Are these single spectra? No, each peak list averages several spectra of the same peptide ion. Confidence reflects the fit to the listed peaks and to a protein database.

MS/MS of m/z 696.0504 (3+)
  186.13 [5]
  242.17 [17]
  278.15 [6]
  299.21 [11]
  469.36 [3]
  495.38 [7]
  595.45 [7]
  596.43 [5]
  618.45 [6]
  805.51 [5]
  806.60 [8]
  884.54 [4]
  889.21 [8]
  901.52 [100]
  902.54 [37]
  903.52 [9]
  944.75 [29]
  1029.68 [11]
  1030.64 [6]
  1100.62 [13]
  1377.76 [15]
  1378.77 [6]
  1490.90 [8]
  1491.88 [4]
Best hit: VVIQGVLGGYAKPPLSEAC[+57.0215]K (90%)
Modifications: carbamidomethylation on C19 | Theoretical neutral mass: 2085.1292 Da | Intensity explained: 76% | Bond coverage: 6 of 19
Peak assignments: y8 at 901.52 | y9 at 1029.68 | y10 at 1100.62 | y13 at 1377.76 | y14 at 1490.90 | y18^2+ at 944.75 | y8-NH3 at 884.54 | b9-H2O at 805.51 | b9-NH3 at 806.60 | a5 at 469.36 | y8 13C at 902.54 | y9 13C at 1030.64 | y13 13C at 1378.77 | y14 13C at 1491.88

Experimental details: Source organism: Zea mays. Note that fragmentation was by HCD. Low-resolution MS/MS; allow 0.5 m/z on fragment masses.